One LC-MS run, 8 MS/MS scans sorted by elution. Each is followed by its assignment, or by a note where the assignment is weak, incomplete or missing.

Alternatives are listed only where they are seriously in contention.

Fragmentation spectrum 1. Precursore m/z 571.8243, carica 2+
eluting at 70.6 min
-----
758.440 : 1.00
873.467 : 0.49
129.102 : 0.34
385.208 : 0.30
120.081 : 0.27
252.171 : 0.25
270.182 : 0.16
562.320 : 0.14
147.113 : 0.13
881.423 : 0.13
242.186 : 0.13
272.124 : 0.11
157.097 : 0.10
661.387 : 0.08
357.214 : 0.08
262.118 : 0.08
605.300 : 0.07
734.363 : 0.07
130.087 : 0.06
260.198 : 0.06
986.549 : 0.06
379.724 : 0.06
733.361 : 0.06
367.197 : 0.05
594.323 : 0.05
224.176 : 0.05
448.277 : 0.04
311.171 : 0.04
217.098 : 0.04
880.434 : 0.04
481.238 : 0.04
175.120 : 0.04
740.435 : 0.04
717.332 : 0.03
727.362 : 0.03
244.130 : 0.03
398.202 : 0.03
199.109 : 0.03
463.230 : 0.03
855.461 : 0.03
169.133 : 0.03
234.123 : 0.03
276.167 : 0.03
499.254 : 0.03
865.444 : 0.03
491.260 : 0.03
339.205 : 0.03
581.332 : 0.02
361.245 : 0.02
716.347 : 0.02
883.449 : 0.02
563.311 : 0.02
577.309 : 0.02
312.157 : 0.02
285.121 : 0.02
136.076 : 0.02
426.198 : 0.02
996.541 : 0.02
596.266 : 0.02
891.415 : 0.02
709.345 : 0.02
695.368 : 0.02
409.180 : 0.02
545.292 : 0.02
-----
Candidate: (fo)-KIDPVNSTLK (fairly high, 85%)
Cleavages seen: 9 of 9 | Taxon: Saccharomyces cerevisiae
Peak labels:
-----
758.440 : 1.00 = y7
873.467 : 0.49 = y8
129.102 : 0.34 = a1
385.208 : 0.30 = b3
120.081 : 0.27 = ?
252.171 : 0.25 = b2-H2O
270.182 : 0.16 = b2
562.320 : 0.14 = y5
147.113 : 0.13 = y1
881.423 : 0.13 = ?
242.186 : 0.13 = a2
272.124 : 0.11 = ?
157.097 : 0.10 = b1
661.387 : 0.08 = y6
357.214 : 0.08 = a3
262.118 : 0.08 = ?
605.300 : 0.07 = ?
734.363 : 0.07 = ?
130.087 : 0.06 = y1-NH3
260.198 : 0.06 = y2
986.549 : 0.06 = y9
379.724 : 0.06 = y7^2
733.361 : 0.06 = ?
367.197 : 0.05 = b3-H2O
594.323 : 0.05 = ?
224.176 : 0.05 = ?
448.277 : 0.04 = y4
311.171 : 0.04 = internal PVN
217.098 : 0.04 = ?
880.434 : 0.04 = ?
481.238 : 0.04 = ?
175.120 : 0.04 = ?
740.435 : 0.04 = y7-H2O
717.332 : 0.03 = ?
727.362 : 0.03 = ?
244.130 : 0.03 = ?
398.202 : 0.03 = internal PVNS
199.109 : 0.03 = ?
463.230 : 0.03 = ?
855.461 : 0.03 = y8-H2O
169.133 : 0.03 = ?
234.123 : 0.03 = ?
276.167 : 0.03 = ?
499.254 : 0.03 = internal PVNST
865.444 : 0.03 = b8-H2O
491.260 : 0.03 = ?
339.205 : 0.03 = ?
581.332 : 0.02 = b5
361.245 : 0.02 = y3
716.347 : 0.02 = ?
883.449 : 0.02 = b8
563.311 : 0.02 = p-NH3^2
577.309 : 0.02 = ?
312.157 : 0.02 = internal DPV
285.121 : 0.02 = ?
136.076 : 0.02 = ?
426.198 : 0.02 = internal DPVN
996.541 : 0.02 = b9
596.266 : 0.02 = ?
891.415 : 0.02 = ?
709.345 : 0.02 = ?
695.368 : 0.02 = b6
409.180 : 0.02 = ?
545.292 : 0.02 = y5-NH3
-----

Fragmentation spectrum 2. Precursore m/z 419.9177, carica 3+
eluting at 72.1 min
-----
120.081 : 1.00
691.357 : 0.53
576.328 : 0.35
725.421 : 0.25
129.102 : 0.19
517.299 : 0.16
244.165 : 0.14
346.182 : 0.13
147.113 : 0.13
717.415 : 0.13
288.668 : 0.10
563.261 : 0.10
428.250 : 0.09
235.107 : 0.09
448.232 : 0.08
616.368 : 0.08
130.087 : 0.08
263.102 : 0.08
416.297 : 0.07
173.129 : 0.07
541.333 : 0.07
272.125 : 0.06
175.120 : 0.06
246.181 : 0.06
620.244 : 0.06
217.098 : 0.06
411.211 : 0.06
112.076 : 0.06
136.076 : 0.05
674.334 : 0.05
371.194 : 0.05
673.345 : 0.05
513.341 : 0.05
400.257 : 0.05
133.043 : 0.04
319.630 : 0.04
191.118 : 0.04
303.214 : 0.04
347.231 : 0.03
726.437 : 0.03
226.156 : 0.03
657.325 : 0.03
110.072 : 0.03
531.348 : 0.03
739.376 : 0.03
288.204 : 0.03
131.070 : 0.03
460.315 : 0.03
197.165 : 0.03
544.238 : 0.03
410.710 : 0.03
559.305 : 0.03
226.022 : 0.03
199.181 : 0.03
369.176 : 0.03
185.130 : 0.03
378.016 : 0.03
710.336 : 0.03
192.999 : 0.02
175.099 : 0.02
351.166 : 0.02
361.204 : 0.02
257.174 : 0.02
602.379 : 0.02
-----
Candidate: KIDAITVK(fo)DVK (low, 40%)
Peak labels:
-----
120.081 : 1.00 = ?
691.357 : 0.53 = ?
576.328 : 0.35 = ?
725.421 : 0.25 = ?
129.102 : 0.19 = y1-H2O
517.299 : 0.16 = y4
244.165 : 0.14 = ?
346.182 : 0.13 = ?
147.113 : 0.13 = y1
717.415 : 0.13 = y6
288.668 : 0.10 = ?
563.261 : 0.10 = ?
428.250 : 0.09 = b4
235.107 : 0.09 = ?
448.232 : 0.08 = ?
616.368 : 0.08 = y5
130.087 : 0.08 = y1-NH3
263.102 : 0.08 = ?
416.297 : 0.07 = ?
173.129 : 0.07 = ?
541.333 : 0.07 = b5
272.125 : 0.06 = ?
175.120 : 0.06 = ?
246.181 : 0.06 = y2
620.244 : 0.06 = ?
217.098 : 0.06 = ?
411.211 : 0.06 = ?
112.076 : 0.06 = ?
136.076 : 0.05 = ?
674.334 : 0.05 = ?
371.194 : 0.05 = ?
673.345 : 0.05 = ?
513.341 : 0.05 = a5
400.257 : 0.05 = a4
133.043 : 0.04 = ?
319.630 : 0.04 = ?
191.118 : 0.04 = ?
303.214 : 0.04 = ?
347.231 : 0.03 = ?
726.437 : 0.03 = ?
226.156 : 0.03 = ?
657.325 : 0.03 = ?
110.072 : 0.03 = ?
531.348 : 0.03 = ?
739.376 : 0.03 = ?
288.204 : 0.03 = ?
131.070 : 0.03 = ?
460.315 : 0.03 = ?
197.165 : 0.03 = ?
544.238 : 0.03 = ?
410.710 : 0.03 = ?
559.305 : 0.03 = ?
226.022 : 0.03 = ?
199.181 : 0.03 = ?
369.176 : 0.03 = ?
185.130 : 0.03 = ?
378.016 : 0.03 = ?
710.336 : 0.03 = ?
192.999 : 0.02 = ?
175.099 : 0.02 = ?
351.166 : 0.02 = ?
361.204 : 0.02 = ?
257.174 : 0.02 = ?
602.379 : 0.02 = ?
-----

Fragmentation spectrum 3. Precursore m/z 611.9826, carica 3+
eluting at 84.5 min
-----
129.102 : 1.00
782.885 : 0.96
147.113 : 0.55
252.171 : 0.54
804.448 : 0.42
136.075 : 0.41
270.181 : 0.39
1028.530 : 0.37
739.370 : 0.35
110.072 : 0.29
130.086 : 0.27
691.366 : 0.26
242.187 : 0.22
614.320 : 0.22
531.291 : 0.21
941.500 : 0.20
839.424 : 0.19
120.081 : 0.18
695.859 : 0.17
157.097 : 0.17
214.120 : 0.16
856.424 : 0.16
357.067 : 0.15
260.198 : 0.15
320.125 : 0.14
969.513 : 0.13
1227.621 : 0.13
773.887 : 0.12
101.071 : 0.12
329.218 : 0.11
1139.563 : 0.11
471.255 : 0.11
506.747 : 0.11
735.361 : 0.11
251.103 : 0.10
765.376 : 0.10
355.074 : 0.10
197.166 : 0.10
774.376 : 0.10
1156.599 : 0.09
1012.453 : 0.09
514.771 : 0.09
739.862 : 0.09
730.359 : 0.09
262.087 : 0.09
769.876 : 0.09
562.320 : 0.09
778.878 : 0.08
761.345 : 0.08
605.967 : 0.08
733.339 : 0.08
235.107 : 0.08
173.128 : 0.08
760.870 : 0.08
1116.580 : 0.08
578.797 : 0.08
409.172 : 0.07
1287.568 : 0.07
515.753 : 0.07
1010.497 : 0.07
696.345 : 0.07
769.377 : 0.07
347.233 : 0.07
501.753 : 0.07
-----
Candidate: (fo)-KLSSYAQSHLENTSIK (low, 45%); or K(fo)LSSYAQSHLENTSIK (low, 45%)
Localization is not certain.
Taxon: Saccharomyces cerevisiae
Peak labels, assuming the first:
-----
129.102 : 1.00 = a1
782.885 : 0.96 = y14^2
147.113 : 0.55 = y1
252.171 : 0.54 = b2-H2O
804.448 : 0.42 = y7
136.075 : 0.41 = Imm-Y
270.181 : 0.39 = b2
1028.530 : 0.37 = y9
739.370 : 0.35 = y13^2
110.072 : 0.29 = Imm-H
130.086 : 0.27 = y1-NH3
691.366 : 0.26 = y6
242.187 : 0.22 = a2
614.320 : 0.22 = y11^2
531.291 : 0.21 = ?
941.500 : 0.20 = y8
839.424 : 0.19 = y15^2
120.081 : 0.18 = ?
695.859 : 0.17 = y12^2
157.097 : 0.17 = b1
214.120 : 0.16 = ?
856.424 : 0.16 = ?
357.067 : 0.15 = ?
260.198 : 0.15 = y2
320.125 : 0.14 = ?
969.513 : 0.13 = ?
1227.621 : 0.13 = y11
773.887 : 0.12 = y14-H2O^2
101.071 : 0.12 = Imm-Q
329.218 : 0.11 = a3
1139.563 : 0.11 = y10-NH3
471.255 : 0.11 = y8^2
506.747 : 0.11 = b9-H2O^2
735.361 : 0.11 = b13-H2O^2
251.103 : 0.10 = internal SY
765.376 : 0.10 = ?
355.074 : 0.10 = ?
197.166 : 0.10 = ?
774.376 : 0.10 = y14-NH3^2
1156.599 : 0.09 = y10
1012.453 : 0.09 = ?
514.771 : 0.09 = y9^2
739.862 : 0.09 = ?
730.359 : 0.09 = y13-H2O^2
262.087 : 0.09 = ?
769.876 : 0.09 = ?
562.320 : 0.09 = y5
778.878 : 0.08 = b14-H2O^2
761.345 : 0.08 = ?
605.967 : 0.08 = ?
733.339 : 0.08 = ?
235.107 : 0.08 = internal YA
173.128 : 0.08 = ?
760.870 : 0.08 = ?
1116.580 : 0.08 = ?
578.797 : 0.08 = y10^2
409.172 : 0.07 = internal SSYA
1287.568 : 0.07 = ?
515.753 : 0.07 = b9^2
1010.497 : 0.07 = ?
696.345 : 0.07 = ?
769.377 : 0.07 = ?
347.233 : 0.07 = y3
501.753 : 0.07 = ?
-----

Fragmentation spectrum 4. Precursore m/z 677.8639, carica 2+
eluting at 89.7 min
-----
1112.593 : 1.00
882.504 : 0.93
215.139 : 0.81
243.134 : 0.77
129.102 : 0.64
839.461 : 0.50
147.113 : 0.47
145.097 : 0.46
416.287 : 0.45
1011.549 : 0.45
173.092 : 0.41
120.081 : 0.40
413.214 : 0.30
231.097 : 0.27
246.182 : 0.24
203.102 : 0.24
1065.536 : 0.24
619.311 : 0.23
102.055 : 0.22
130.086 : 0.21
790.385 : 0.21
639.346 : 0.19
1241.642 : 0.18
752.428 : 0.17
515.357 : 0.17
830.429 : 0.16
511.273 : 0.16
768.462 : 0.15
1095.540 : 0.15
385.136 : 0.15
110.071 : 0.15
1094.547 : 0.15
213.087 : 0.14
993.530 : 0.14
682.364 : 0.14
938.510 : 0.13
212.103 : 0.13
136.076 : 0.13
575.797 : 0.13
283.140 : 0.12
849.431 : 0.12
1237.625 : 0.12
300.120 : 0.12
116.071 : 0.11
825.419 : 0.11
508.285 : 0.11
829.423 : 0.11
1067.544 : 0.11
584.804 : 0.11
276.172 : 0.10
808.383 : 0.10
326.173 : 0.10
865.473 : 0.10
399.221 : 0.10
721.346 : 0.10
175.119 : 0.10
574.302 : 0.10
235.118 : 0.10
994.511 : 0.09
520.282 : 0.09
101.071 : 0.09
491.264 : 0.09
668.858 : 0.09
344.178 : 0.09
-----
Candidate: LETEND(-h2o)GVVGLVK (fairly high, 85%)
Cleavages seen: 9 of 12 | Taxon: Saccharomyces cerevisiae
Peak labels:
-----
1112.593 : 1.00 = y11
882.504 : 0.93 = y9
215.139 : 0.81 = a2
243.134 : 0.77 = b2
129.102 : 0.64 = y1-H2O
839.461 : 0.50 = ?
147.113 : 0.47 = y1
145.097 : 0.46 = ?
416.287 : 0.45 = y4
1011.549 : 0.45 = y10
173.092 : 0.41 = ?
120.081 : 0.40 = ?
413.214 : 0.30 = ?
231.097 : 0.27 = internal ET
246.182 : 0.24 = y2
203.102 : 0.24 = internal ET-CO
1065.536 : 0.24 = ?
619.311 : 0.23 = ?
102.055 : 0.22 = Imm-E
130.086 : 0.21 = y1-NH3
790.385 : 0.21 = ?
639.346 : 0.19 = ?
1241.642 : 0.18 = y12
752.428 : 0.17 = ?
515.357 : 0.17 = y5
830.429 : 0.16 = ?
511.273 : 0.16 = ?
768.462 : 0.15 = y8
1095.540 : 0.15 = ?
385.136 : 0.15 = ?
110.071 : 0.15 = ?
1094.547 : 0.15 = ?
213.087 : 0.14 = internal ET-H2O
993.530 : 0.14 = y10-H2O
682.364 : 0.14 = ?
938.510 : 0.13 = ?
212.103 : 0.13 = ?
136.076 : 0.13 = ?
575.797 : 0.13 = ?
283.140 : 0.12 = ?
849.431 : 0.12 = ?
1237.625 : 0.12 = ?
300.120 : 0.12 = ?
116.071 : 0.11 = ?
825.419 : 0.11 = ?
508.285 : 0.11 = ?
829.423 : 0.11 = ?
1067.544 : 0.11 = ?
584.804 : 0.11 = ?
276.172 : 0.10 = ?
808.383 : 0.10 = ?
326.173 : 0.10 = b3-H2O
865.473 : 0.10 = y9-NH3
399.221 : 0.10 = ?
721.346 : 0.10 = ?
175.119 : 0.10 = ?
574.302 : 0.10 = ?
235.118 : 0.10 = ?
994.511 : 0.09 = y10-NH3
520.282 : 0.09 = ?
101.071 : 0.09 = ?
491.264 : 0.09 = ?
668.858 : 0.09 = p-H2O^2
344.178 : 0.09 = b3
-----

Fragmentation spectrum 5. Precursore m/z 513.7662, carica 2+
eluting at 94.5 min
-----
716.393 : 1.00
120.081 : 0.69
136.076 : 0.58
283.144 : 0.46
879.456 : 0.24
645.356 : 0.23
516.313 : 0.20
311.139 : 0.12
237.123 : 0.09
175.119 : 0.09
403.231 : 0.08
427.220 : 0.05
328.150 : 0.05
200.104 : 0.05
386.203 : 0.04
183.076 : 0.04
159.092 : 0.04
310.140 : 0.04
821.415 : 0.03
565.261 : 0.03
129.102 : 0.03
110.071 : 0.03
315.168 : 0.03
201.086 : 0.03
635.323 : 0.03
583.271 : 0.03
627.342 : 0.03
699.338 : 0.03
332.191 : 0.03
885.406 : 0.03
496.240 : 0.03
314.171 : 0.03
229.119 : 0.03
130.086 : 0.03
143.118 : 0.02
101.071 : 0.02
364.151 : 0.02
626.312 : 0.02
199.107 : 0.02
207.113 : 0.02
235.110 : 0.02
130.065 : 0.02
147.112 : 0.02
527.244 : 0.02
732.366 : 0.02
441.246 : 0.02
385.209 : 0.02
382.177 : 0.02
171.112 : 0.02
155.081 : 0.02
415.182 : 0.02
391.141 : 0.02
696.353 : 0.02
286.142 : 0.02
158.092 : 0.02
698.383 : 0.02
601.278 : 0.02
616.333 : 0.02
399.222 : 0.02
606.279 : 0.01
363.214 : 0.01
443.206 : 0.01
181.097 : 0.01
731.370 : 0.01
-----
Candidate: FYAELAE(me)R(me) (fairly high, 90%)
Cleavages seen: 6 of 7 | Taxon: Saccharomyces cerevisiae
Peak labels:
-----
716.393 : 1.00 = y6
120.081 : 0.69 = Imm-F
136.076 : 0.58 = Imm-Y
283.144 : 0.46 = a2
879.456 : 0.24 = y7
645.356 : 0.23 = y5
516.313 : 0.20 = y4
311.139 : 0.12 = b2
237.123 : 0.09 = ?
175.119 : 0.09 = ?
403.231 : 0.08 = y3
427.220 : 0.05 = ?
328.150 : 0.05 = ?
200.104 : 0.05 = ?
386.203 : 0.04 = y3-NH3
183.076 : 0.04 = internal AE-H2O
159.092 : 0.04 = ?
310.140 : 0.04 = ?
821.415 : 0.03 = ?
565.261 : 0.03 = ?
129.102 : 0.03 = ?
110.071 : 0.03 = ?
315.168 : 0.03 = y2-NH3
201.086 : 0.03 = internal AE
635.323 : 0.03 = ?
583.271 : 0.03 = ?
627.342 : 0.03 = y5-H2O
699.338 : 0.03 = ?
332.191 : 0.03 = y2
885.406 : 0.03 = ?
496.240 : 0.03 = ?
314.171 : 0.03 = internal AEL
229.119 : 0.03 = ?
130.086 : 0.03 = ?
143.118 : 0.02 = ?
101.071 : 0.02 = ?
364.151 : 0.02 = internal YAE
626.312 : 0.02 = ?
199.107 : 0.02 = ?
207.113 : 0.02 = ?
235.110 : 0.02 = ?
130.065 : 0.02 = ?
147.112 : 0.02 = ?
527.244 : 0.02 = ?
732.366 : 0.02 = ?
441.246 : 0.02 = ?
385.209 : 0.02 = internal AELA
382.177 : 0.02 = b3
171.112 : 0.02 = ?
155.081 : 0.02 = ?
415.182 : 0.02 = ?
391.141 : 0.02 = ?
696.353 : 0.02 = ?
286.142 : 0.02 = ?
158.092 : 0.02 = ?
698.383 : 0.02 = y6-H2O
601.278 : 0.02 = ?
616.333 : 0.02 = ?
399.222 : 0.02 = ?
606.279 : 0.01 = ?
363.214 : 0.01 = ?
443.206 : 0.01 = ?
181.097 : 0.01 = ?
731.370 : 0.01 = ?
-----

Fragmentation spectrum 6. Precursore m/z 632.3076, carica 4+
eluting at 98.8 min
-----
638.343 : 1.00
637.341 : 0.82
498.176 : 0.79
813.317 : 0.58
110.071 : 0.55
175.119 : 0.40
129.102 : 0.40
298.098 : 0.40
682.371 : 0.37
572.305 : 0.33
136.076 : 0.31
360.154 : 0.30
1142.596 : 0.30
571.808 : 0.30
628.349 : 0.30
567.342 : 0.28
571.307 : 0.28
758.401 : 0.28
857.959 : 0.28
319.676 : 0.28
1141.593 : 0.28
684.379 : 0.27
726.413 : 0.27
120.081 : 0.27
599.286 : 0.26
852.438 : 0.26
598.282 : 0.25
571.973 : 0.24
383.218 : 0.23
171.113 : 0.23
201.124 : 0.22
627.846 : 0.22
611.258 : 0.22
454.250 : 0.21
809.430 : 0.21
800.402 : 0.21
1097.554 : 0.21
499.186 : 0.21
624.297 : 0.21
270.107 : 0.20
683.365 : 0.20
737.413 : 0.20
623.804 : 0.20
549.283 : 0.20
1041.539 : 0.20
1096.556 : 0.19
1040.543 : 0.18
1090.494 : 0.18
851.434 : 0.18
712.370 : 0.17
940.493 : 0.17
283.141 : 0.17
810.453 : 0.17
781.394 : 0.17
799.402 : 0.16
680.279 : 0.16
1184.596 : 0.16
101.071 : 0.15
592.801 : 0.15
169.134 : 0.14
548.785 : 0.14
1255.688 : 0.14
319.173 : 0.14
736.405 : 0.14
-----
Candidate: HC(cam)AEISDPTM(ox)LLTTEKDLAHAR with an M+1 precursor (high, 98%)
Cleavages seen: 14 of 21 | Taxon: Saccharomyces cerevisiae
Peak labels:
-----
638.343 : 1.00 = ?
637.341 : 0.82 = ?
498.176 : 0.79 = b4
813.317 : 0.58 = b7
110.071 : 0.55 = Imm-H
175.119 : 0.40 = y1
129.102 : 0.40 = ?
298.098 : 0.40 = b2
682.371 : 0.37 = y6
572.305 : 0.33 = y10^2 2nd isotope
136.076 : 0.31 = ?
360.154 : 0.30 = ?
1142.596 : 0.30 = y10 isotope
571.808 : 0.30 = y10^2 isotope
628.349 : 0.30 = y11^2 isotope
567.342 : 0.28 = y5
571.307 : 0.28 = y10^2
758.401 : 0.28 = ?
857.959 : 0.28 = ?
319.676 : 0.28 = ?
1141.593 : 0.28 = y10
684.379 : 0.27 = y12^2
726.413 : 0.27 = ?
120.081 : 0.27 = ?
599.286 : 0.26 = ?
852.438 : 0.26 = ?
598.282 : 0.25 = ?
571.973 : 0.24 = ?
383.218 : 0.23 = y3
171.113 : 0.23 = ?
201.124 : 0.22 = ?
627.846 : 0.22 = y11^2
611.258 : 0.22 = b5
454.250 : 0.21 = y4
809.430 : 0.21 = ?
800.402 : 0.21 = ?
1097.554 : 0.21 = ?
499.186 : 0.21 = ?
624.297 : 0.21 = ?
270.107 : 0.20 = a2
683.365 : 0.20 = ?
737.413 : 0.20 = ?
623.804 : 0.20 = ?
549.283 : 0.20 = ?
1041.539 : 0.20 = y9 isotope
1096.556 : 0.19 = ?
1040.543 : 0.18 = y9
1090.494 : 0.18 = ?
851.434 : 0.18 = ?
712.370 : 0.17 = ?
940.493 : 0.17 = ?
283.141 : 0.17 = ?
810.453 : 0.17 = y7
781.394 : 0.17 = ?
799.402 : 0.16 = ?
680.279 : 0.16 = b6-H2O
1184.596 : 0.16 = ?
101.071 : 0.15 = ?
592.801 : 0.15 = ?
169.134 : 0.14 = ?
548.785 : 0.14 = ?
1255.688 : 0.14 = ?
319.173 : 0.14 = ?
736.405 : 0.14 = ?
-----

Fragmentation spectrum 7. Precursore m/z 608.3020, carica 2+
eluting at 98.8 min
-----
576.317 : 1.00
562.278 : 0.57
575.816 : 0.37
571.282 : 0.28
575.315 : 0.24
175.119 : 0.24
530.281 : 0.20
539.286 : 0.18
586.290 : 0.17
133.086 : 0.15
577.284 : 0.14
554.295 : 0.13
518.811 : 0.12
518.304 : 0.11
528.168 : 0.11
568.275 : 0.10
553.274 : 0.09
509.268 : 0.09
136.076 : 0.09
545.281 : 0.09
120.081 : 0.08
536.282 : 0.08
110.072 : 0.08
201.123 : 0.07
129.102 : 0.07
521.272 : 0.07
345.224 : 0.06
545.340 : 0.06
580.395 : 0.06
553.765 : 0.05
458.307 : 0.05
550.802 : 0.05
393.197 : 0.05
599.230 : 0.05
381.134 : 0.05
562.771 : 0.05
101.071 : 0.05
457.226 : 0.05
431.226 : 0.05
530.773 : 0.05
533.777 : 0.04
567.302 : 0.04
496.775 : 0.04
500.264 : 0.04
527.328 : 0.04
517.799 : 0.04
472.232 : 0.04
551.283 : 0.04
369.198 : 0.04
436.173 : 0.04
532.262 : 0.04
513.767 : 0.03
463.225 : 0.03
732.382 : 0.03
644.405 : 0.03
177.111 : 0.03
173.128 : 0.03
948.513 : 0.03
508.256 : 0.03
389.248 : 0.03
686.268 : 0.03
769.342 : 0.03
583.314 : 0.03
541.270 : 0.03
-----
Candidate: unassigned

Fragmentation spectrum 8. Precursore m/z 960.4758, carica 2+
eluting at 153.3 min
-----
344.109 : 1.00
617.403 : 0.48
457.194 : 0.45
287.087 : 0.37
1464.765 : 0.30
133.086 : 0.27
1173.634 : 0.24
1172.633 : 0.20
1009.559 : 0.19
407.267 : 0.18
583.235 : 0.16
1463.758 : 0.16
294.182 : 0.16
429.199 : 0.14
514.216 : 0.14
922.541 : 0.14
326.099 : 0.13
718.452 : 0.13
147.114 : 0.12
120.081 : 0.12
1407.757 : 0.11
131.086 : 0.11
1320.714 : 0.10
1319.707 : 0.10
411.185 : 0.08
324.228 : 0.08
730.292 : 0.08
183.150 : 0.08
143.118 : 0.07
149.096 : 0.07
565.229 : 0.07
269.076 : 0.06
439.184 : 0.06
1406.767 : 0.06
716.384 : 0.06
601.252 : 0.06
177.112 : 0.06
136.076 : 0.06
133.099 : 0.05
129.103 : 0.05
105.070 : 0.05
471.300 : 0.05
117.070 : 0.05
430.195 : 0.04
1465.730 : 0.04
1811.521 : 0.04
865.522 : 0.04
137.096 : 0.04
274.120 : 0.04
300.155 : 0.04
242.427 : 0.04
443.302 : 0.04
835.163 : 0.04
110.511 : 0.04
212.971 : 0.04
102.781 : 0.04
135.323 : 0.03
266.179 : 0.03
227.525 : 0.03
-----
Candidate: (fo)-EEGIGSFYSGFTPILFK (fairly high, 90%)
Cleavages seen: 13 of 16 | Taxon: Saccharomyces cerevisiae
Peak labels:
-----
344.109 : 1.00 = b3
617.403 : 0.48 = y5
457.194 : 0.45 = b4
287.087 : 0.37 = b2
1464.765 : 0.30 = ?
133.086 : 0.27 = ?
1173.634 : 0.24 = y10 isotope
1172.633 : 0.20 = y10
1009.559 : 0.19 = ?
407.267 : 0.18 = y3
583.235 : 0.16 = b6-H2O
1463.758 : 0.16 = y13
294.182 : 0.16 = y2
429.199 : 0.14 = a4
514.216 : 0.14 = b5
922.541 : 0.14 = y8
326.099 : 0.13 = b3-H2O
718.452 : 0.13 = y6
147.114 : 0.12 = y1
120.081 : 0.12 = Imm-F
1407.757 : 0.11 = ?
131.086 : 0.11 = ?
1320.714 : 0.10 = y11 isotope
1319.707 : 0.10 = y11
411.185 : 0.08 = ?
324.228 : 0.08 = internal PIL
730.292 : 0.08 = ?
183.150 : 0.08 = ?
143.118 : 0.07 = ?
149.096 : 0.07 = ?
565.229 : 0.07 = ?
269.076 : 0.06 = b2-H2O
439.184 : 0.06 = b4-H2O
1406.767 : 0.06 = ?
716.384 : 0.06 = ?
601.252 : 0.06 = b6
177.112 : 0.06 = ?
136.076 : 0.06 = Imm-Y
133.099 : 0.05 = ?
129.103 : 0.05 = y1-H2O
105.070 : 0.05 = ?
471.300 : 0.05 = internal PILF
117.070 : 0.05 = ?
430.195 : 0.04 = ?
1465.730 : 0.04 = ?
1811.521 : 0.04 = ?
865.522 : 0.04 = y7
137.096 : 0.04 = ?
274.120 : 0.04 = ?
300.155 : 0.04 = internal EGI
242.427 : 0.04 = ?
443.302 : 0.04 = ?
835.163 : 0.04 = ?
110.511 : 0.04 = ?
212.971 : 0.04 = ?
102.781 : 0.04 = ?
135.323 : 0.03 = ?
266.179 : 0.03 = ?
227.525 : 0.03 = ?
-----

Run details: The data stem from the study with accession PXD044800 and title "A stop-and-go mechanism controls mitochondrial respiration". Sample organism: Saccharomyces cerevisiae. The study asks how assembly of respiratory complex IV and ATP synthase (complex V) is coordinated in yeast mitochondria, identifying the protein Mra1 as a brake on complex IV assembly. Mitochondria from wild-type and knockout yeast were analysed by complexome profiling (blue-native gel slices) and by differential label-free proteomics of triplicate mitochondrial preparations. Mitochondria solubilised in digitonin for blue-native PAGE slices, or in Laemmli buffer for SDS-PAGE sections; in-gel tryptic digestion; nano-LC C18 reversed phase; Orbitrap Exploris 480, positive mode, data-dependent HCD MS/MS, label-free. Sample details: material: mitochondria. The sample was digested using trypsin. Run on Orbitrap Exploris 480.